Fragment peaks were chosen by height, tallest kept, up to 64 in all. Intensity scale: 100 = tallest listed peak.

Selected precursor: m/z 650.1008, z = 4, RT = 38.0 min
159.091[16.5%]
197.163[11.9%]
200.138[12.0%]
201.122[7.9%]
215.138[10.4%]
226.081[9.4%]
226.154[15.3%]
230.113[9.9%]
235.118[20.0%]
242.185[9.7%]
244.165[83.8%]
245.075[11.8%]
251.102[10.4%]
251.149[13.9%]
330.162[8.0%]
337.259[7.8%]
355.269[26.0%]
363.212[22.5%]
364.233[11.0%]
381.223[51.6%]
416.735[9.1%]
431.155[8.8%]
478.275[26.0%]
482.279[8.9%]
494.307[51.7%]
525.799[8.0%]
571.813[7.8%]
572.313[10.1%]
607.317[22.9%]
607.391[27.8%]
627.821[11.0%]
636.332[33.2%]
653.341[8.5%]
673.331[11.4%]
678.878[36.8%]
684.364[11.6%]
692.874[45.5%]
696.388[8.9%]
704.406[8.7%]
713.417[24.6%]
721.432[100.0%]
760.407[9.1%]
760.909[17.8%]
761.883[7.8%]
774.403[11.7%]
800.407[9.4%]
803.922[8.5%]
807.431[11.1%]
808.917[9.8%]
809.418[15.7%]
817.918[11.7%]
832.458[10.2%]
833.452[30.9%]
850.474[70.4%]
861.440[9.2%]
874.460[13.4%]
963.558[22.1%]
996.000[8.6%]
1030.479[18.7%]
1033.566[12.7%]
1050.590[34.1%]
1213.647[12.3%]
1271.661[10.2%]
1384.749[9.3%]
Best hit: KLITQEKWDEIYSLENLIHPK
Probability correct: 0.99
Chemical formula: C120H189N29O35; Intensity explained: 83%; Cleavages seen: 14 of 20; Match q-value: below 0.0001; Protein's organism: Flavobacterium johnsoniae; Order taken from the database: K1-L2, T4-E6, K7-D9, P20-K21
Assigned peaks: 159.091 -> immonium W, 201.122 -> int. SL, 215.138 -> int. IT, 226.154 -> y2-H2O, 230.113 -> int. TQ, 235.118 -> int. HP, 242.185 -> b2, 244.165 -> y2, 245.075 -> int. DE, 251.102 -> int. YS, 251.149 -> int. IH, 330.162 -> int. SLE, 337.259 -> b3-H2O, 355.269 -> b3, 363.212 -> y3-H2O, 364.233 -> int. LIH, 381.223 -> y3, 416.735 -> y7-H2O^2+, 431.155 -> int. WDE, 478.275 -> int. NLIH, 482.279 -> y8^2+, 494.307 -> y4, 525.799 -> y9^2+, 571.813 -> b9^2+, 572.313 -> b9^2+ isotope, 607.391 -> y5, 627.821 -> b10-NH3^2+, 636.332 -> b10^2+, 684.364 -> b11-NH3^2+, 692.874 -> b11^2+, 696.388 -> b6-NH3, 704.406 -> y6-NH3, 713.417 -> b6, 721.432 -> y6, 774.403 -> b12^2+, 808.917 -> b13-H2O^2+, 809.418 -> b13-H2O^2+ isotope, 817.918 -> b13^2+, 832.458 -> y7-H2O, 833.452 -> y7-NH3, 850.474 -> y7, 874.460 -> b14^2+, 963.558 -> y8, 996.000 -> b16^2+, 1033.566 -> y9-NH3, 1050.590 -> y9, 1213.647 -> y10, 1271.661 -> b10, 1384.749 -> b11

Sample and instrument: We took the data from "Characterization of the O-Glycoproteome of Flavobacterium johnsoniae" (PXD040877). Material from Flavobacterium johnsoniae UW101 was analysed. The peptides come from proteins digested with trypsin. Instrument used: Orbitrap Fusion Lumos.